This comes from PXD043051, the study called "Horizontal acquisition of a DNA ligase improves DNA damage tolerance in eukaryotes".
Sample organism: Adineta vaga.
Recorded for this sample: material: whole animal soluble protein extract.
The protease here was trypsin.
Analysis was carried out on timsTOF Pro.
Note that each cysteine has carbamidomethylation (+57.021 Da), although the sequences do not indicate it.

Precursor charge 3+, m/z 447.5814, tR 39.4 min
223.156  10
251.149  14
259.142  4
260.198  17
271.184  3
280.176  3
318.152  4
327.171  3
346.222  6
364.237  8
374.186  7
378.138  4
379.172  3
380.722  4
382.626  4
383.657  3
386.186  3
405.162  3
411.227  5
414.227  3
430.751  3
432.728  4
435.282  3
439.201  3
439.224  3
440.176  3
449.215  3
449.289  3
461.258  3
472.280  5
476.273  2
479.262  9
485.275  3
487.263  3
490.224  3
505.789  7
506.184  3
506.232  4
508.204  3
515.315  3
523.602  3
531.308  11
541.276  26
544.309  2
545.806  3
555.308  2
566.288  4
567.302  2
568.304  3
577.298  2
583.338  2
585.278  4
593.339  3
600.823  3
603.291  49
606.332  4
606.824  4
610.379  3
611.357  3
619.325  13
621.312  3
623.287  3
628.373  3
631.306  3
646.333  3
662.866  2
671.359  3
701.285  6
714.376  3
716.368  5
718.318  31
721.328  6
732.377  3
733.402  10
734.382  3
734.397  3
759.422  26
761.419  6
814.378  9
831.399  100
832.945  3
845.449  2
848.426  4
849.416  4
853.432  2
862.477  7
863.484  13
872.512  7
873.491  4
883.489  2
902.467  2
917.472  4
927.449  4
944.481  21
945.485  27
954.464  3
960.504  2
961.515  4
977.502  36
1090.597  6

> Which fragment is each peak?
y2: 260.198
y4: 472.280
y5: 628.373
y7: 862.477
y8: 977.502
y9: 1090.597
y9 2+: 545.806
b2: 251.149
b3: 364.237
b4: 479.262
b5: 566.288
b9 2+: 541.276
y5-H2O: 610.379
y5-NH3: 611.357
y7-NH3: 845.449
y10-H2O 2+: 593.339
b3-H2O: 346.222
b4-H2O: 461.258
a2: 223.156

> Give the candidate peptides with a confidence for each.
HIIDSFRPDIK
Match probability: 99%

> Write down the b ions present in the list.
b2, b3, b4, b5 and b9.

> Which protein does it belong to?
Uncharacterized protein (EDS130_LOCUS3323, A0A813QSF1, Adineta ricciae), residues 474 to 484 (other genes whose proteins hold it: 66).

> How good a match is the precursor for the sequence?
m/z calculated: 447.5822. Resulting error: -1.8 ppm.

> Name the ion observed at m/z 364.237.
The peak at m/z 364.237 belongs to b3, i.e. the first 3 residues (HII), charge 1+.